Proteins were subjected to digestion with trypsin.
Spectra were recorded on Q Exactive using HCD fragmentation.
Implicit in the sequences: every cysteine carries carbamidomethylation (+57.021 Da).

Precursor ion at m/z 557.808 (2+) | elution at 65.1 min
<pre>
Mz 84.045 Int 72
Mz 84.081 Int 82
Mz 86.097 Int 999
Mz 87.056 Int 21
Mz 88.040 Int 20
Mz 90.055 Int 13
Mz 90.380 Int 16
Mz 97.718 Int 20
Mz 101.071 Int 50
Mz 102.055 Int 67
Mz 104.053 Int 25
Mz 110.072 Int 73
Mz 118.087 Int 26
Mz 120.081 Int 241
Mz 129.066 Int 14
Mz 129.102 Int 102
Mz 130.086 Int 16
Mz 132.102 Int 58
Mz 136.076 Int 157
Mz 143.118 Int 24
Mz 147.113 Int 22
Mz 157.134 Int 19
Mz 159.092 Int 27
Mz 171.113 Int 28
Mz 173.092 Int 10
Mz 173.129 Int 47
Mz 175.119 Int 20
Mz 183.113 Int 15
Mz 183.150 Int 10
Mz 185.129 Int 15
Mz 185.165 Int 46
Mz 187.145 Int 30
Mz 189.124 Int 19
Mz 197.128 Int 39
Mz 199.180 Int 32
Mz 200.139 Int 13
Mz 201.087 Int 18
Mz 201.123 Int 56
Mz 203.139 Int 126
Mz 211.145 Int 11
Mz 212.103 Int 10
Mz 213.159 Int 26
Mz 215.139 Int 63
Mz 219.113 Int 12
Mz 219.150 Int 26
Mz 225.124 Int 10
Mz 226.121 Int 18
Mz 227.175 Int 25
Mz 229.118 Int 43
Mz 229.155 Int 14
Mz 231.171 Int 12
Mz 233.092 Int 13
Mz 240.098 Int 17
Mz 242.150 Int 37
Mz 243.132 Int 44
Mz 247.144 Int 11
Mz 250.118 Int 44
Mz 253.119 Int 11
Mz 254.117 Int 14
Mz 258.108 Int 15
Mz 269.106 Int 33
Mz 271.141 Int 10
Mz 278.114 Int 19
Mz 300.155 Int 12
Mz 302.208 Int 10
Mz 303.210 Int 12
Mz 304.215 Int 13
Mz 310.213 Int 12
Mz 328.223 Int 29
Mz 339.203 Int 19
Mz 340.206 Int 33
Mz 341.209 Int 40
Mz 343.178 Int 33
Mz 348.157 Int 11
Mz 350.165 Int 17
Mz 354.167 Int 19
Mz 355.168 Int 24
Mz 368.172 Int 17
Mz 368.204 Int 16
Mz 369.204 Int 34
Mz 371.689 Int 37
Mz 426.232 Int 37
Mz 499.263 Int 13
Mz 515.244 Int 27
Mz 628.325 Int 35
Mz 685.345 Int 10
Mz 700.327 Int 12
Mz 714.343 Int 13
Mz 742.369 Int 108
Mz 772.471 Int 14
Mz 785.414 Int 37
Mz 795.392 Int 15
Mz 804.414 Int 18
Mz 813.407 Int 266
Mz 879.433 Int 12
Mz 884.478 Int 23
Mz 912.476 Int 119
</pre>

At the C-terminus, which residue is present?
Alanine [A].

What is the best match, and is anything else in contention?
HMVFLGGAVLA
Posterior probability: 0.99

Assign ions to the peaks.
90.06 (y1) | 203.14 (y2) | 302.21 (y3) | 269.11 (b2) | 368.17 (b3) | 515.24 (b4) | 628.33 (b5) | 685.35 (b6) | 343.18 (b6++) | 742.37 (b7) | 371.69 (b7++) | 813.41 (b8) | 912.48 (b9) | 185.13 (y2-H2O) | 350.17 (b3-H2O) | 795.39 (b8-H2O) | 785.41 (a8) | 884.48 (a9) | 101.07 (internal GA-CO) | 129.07 (internal GA) | 143.12 (internal LG-CO) | 171.11 (internal LG) | 185.17 (internal VL-CO) | 213.16 (internal VL) | 219.15 (internal VF-CO) | 247.14 (internal VF) | 86.10 (imm(L/I)) | 104.05 (imm(M)) | 110.07 (imm(H)) | 120.08 (imm(F))